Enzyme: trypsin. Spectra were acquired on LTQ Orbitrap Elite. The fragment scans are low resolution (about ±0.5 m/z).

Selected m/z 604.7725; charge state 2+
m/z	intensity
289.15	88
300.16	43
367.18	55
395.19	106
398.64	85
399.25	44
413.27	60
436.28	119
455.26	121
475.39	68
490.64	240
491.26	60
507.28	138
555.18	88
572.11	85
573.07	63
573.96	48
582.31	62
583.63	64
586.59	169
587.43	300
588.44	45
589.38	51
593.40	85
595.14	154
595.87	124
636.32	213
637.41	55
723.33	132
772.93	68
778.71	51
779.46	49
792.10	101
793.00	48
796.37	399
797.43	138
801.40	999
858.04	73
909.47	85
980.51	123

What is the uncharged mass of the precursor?
1207.530 Da, obtained as 2 × (m/z − 1.00728).

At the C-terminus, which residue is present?
Arginine [R].

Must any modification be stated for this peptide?
Modified: yes (carbamidomethylation on C5 and oxidation on M8).

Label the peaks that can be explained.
[(289.15, "y2 +NR"), (436.28, "y3 +M[Oxidation]"), (507.28, "y4 +A"), (636.32, "y5 +E"), (796.37, "y6 +C[Carbamidomethyl]"), (398.64, "y6(2+)"), (909.47, "y7 +L"), (455.26, "y7(2+)"), (980.51, "y8 +A"), (300.16, "b3 +EVA"), (413.27, "b4 +L"), (779.46, "y6-NH3"), (395.19, "b4-H2O"), (595.87, "p-H2O(2+)"), (637.41, "y5 iso1"), (797.43, "y6 iso1")]

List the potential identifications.
EVALC[Carbamidomethyl]EAM[Oxidation]NR
Chance of being right: 0.99
Competing matches: nothing close